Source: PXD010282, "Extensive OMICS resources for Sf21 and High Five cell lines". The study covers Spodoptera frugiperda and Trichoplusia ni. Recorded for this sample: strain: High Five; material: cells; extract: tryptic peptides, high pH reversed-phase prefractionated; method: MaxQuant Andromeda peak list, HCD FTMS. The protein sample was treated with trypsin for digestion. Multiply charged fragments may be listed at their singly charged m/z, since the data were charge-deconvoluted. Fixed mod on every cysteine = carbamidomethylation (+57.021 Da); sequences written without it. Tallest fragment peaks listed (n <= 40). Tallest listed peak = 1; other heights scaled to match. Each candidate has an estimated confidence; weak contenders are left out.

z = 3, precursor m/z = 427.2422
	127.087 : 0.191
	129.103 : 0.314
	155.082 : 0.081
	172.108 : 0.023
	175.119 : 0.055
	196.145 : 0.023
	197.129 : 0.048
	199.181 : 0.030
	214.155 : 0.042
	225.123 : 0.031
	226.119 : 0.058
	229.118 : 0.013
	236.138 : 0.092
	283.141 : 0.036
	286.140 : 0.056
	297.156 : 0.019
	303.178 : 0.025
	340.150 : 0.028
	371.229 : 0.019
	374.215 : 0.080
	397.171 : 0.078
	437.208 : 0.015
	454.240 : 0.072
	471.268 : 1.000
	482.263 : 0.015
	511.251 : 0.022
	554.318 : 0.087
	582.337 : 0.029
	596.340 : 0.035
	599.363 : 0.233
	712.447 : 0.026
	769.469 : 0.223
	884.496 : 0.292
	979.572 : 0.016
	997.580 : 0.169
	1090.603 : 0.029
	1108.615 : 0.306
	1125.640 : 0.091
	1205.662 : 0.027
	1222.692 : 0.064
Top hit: GPQLDGLKPAQR
Confidence in the match: 0.99
PTMs: none | Elemental formula: C55H94N18O17 | Error: +0.3 ppm | Share of listed intensity explained: 82% | Bonds covered: 11 of 11 | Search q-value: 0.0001 | Protein: Hrp65 protein-like (LOC113497793, A0A7E5VYF5) | Species: Trichoplusia ni | Residues the ladder does not order: none
Ion assignments: 175.12 = y1; 303.18 = y2; 374.22 = y3; 471.27 = y4; 236.14 = y4^2; 599.36 = y5; 712.45 = y6; 769.47 = y7; 884.50 = y8; 997.58 = y9; 1125.64 = y10; 1222.69 = y11; 155.08 = b2; 283.14 = b3; 511.25 = b5; 454.24 = y4-17; 582.34 = y5-17; 979.57 = y9-18; 1108.62 = y10-17; 554.32 = y10-18^2; 1205.66 = y11-17; 127.09 = a2; 226.12 = int. PQ; 229.12 = int. LD; 286.14 = int. LDG; 297.16 = int. PAQ